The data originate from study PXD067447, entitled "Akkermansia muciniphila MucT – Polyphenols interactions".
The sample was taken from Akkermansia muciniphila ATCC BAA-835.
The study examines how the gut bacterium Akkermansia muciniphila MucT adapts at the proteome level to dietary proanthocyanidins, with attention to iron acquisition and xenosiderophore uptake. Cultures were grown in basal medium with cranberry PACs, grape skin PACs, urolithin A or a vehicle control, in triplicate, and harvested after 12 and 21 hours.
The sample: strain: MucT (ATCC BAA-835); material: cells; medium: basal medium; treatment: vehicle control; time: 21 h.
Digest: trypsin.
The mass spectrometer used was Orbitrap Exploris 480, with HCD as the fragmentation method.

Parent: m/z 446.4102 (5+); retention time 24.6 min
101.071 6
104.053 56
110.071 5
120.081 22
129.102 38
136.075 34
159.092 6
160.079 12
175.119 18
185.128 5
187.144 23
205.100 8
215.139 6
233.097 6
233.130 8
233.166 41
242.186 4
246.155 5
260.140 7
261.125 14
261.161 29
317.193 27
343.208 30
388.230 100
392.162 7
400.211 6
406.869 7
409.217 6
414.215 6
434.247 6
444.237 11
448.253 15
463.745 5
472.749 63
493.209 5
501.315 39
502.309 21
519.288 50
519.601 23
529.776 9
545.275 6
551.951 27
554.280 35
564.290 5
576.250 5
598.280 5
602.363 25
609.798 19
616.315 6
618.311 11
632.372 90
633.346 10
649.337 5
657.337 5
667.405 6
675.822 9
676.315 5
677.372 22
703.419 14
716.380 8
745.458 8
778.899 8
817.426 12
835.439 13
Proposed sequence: MTWKEAMDQYGSDKPERR
Confidence: confident, 99%
Matched intensity: 29%
Backbone bonds with an ion: 9 of 17
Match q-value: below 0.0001
From protein: Aspartate--tRNA(Asp/Asn) ligase (aspS, B2UKU7)
Protein positions: 280-297
Protein's organism: Akkermansia muciniphila
Precursor neutral mass: 2227.015 Da
Order taken from the database: M1-T2, W3-E5, A6-M7, S12-D13, K14-R17
Fragment annotation: Q immonium (101.071); M immonium (104.053); Y immonium (136.075); W immonium (159.092); y1 (175.119); a2 (205.100); b2 (233.097); y5^2 (343.208); y7^2 (444.237); y8-H2O^2 (463.745); y8^2 (472.749); y9-H2O^2 (545.275); y9^2 (554.280); y10-NH3^2 (609.798); y10^2 (618.311); y5-H2O (667.405); y11^2 (675.822); b5 (676.315)
Probably mixed in: KIPYMTTIAAAR, charge 3, m/z 445.92; its peaks: b2 (242.186); y2 (246.155); y3 (317.193); y4 (388.230); y5 (501.315); y6 (602.363); b5 (633.346); b7 (835.439)